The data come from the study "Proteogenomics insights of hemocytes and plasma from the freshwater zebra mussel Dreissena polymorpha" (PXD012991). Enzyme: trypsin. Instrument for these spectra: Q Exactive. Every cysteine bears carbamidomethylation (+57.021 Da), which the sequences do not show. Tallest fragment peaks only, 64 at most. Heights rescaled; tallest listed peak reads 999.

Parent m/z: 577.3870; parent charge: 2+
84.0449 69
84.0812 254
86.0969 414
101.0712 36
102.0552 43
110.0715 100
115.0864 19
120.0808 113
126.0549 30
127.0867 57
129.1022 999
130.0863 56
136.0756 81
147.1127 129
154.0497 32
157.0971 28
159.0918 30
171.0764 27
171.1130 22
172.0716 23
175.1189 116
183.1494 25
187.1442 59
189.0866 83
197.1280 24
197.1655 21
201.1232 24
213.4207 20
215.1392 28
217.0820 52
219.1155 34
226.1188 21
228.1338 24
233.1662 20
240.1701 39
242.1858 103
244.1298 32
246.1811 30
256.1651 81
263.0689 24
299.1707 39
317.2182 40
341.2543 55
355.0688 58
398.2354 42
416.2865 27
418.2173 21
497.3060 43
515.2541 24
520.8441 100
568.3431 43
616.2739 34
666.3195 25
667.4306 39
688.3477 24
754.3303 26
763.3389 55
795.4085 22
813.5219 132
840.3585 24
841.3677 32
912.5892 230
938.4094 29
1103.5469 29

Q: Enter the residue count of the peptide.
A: Residues: 11.

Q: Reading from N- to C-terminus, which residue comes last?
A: Lysine (K).

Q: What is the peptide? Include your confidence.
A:
1) IKVGLQVVAVK [99%]

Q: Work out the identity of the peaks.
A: {"84.0449": "immonium Q-NH3", "84.0812": "immonium K-NH3", "86.0969": "immonium L/I", "101.0712": "immonium Q", "129.1022": "y(1)-H2O", "130.0863": "y(1)-NH3", "147.1127": "y(1)", "242.1858": "b(2)", "246.1811": "y(2)", "299.1707": "int GLQ", "317.2182": "y(3)", "341.2543": "b(3)", "416.2865": "y(4)", "520.8441": "y(10)²⁺", "813.5219": "y(8)", "912.5892": "y(9)"}

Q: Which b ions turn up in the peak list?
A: b2 and b3.

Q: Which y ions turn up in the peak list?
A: y1, y2, y3, y4, y8, y9 and y10.

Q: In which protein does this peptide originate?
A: Heat shock protein 60 (DPMN_062056, A0A9D4HIY9), residues 296 to 306.

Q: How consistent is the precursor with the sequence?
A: Error in ppm: 0.0 (calculated m/z 577.3870).